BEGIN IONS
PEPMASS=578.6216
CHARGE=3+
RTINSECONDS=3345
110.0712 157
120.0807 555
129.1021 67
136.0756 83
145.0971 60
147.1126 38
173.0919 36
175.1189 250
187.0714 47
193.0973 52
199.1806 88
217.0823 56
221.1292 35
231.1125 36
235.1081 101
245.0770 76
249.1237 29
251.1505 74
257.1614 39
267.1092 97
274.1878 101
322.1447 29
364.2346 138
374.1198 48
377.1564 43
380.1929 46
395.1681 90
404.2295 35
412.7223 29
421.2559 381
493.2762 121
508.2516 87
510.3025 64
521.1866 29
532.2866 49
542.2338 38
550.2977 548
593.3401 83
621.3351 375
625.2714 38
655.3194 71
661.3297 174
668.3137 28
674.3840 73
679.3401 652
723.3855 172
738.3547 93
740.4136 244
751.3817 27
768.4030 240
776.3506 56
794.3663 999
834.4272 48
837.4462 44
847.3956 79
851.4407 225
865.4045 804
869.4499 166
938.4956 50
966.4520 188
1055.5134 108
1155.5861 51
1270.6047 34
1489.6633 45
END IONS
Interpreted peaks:
ion	m/z
y6	794.3663
y7	865.4045
y5	679.3401
immonium F	120.0807
y4	550.2977
y3	421.2559
b5	621.3351
y1	175.1189
a6	740.4136
b6	768.4030
b7-H2O	851.4407
y8	966.4520
y5-H2O	661.3297
b7	869.4499
immonium H	110.0712
b3	364.2346
b4	493.2762
b9	1055.5134
y2	274.1878
int HE	267.1092
int HEQ	395.1681
a2	199.1806
int LHEQ	508.2516
a5	593.3401
y7-H2O	847.3956
int DE	245.0770
int LH	251.1505
int TA-CO	145.0971
y6-H2O	776.3506
int DE-CO	217.0823
y4-H2O	532.2866
int DEE	374.1198
int AD	187.0714
int LHE	380.1929
y12-H2O	1489.6633
int HEQ-H2O	377.1564
y2-NH3	257.1614
int HEQF	542.2338
int TA	173.0919
int FT-H2O	231.1125
int FT-CO	221.1292
y3-NH3	404.2295
int FT	249.1237
int DEEF	521.1866
b6-NH3	751.3817
Assignment: ILHEQFTADEEFVR [secure, 99%]
Matched intensity: 87%
Cleavages seen: 11 of 13
Observed mass: 1732.843 Da

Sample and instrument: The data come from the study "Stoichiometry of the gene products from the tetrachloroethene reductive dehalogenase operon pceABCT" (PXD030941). Digestion of the proteins employed trypsin. MS used: Orbitrap Exploris 480.